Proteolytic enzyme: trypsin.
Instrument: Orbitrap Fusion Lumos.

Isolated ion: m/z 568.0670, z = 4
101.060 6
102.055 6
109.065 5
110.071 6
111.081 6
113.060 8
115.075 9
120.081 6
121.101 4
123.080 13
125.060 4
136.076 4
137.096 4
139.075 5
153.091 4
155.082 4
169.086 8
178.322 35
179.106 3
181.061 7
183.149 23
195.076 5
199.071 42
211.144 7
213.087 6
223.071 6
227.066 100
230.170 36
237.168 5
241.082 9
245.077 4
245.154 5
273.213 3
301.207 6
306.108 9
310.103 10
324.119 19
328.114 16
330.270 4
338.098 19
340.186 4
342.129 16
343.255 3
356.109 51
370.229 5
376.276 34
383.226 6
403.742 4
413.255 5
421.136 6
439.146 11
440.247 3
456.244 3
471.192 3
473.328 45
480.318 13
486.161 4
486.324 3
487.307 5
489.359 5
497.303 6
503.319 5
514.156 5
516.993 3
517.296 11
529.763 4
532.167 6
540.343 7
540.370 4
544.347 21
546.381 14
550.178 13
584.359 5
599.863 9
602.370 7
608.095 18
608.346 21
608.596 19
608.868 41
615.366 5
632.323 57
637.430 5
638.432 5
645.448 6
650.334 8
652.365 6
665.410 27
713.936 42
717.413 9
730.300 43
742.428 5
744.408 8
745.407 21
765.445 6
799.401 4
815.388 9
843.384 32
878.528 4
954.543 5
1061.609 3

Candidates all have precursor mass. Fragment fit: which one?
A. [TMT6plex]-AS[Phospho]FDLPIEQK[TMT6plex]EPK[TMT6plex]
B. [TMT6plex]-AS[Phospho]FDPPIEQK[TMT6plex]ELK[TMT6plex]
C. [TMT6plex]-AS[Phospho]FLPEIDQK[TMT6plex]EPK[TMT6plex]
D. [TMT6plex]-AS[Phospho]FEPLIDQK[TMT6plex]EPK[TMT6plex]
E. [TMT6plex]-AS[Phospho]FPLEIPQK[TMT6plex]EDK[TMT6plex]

Chosen: A ([TMT6plex]-AS[Phospho]FDLPIEQK[TMT6plex]EPK[TMT6plex]).

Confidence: almost certain, 99%
Ion assignments:
- 632.323: b4-H3PO4
- 473.328: y2
- 730.300: b4
- 713.936: y8^2+
- 608.868: y6^2+
- 230.170: tag ion
- 376.276: y1
- 843.384: b5
- 665.410: y7^2+
- 745.407: b5-H3PO4
- 544.347: y5^2+
- 480.318: y4^2+
- 517.296: b3-H3PO4
- 815.388: a5
- 599.863: y6-H2O^2+
- 744.408: int EQK[TMT6plex]E
- 602.370: y3
- 301.207: b1
- 102.055: immonium E
- 120.081: immonium F
- 370.229: b2-H3PO4
- 237.168: y2^2+
- 615.366: int EQK[TMT6plex]
- 954.543: int PIEQK[TMT6plex]E
- 584.359: y3-H2O
- 340.186: int PIE
- 273.213: a1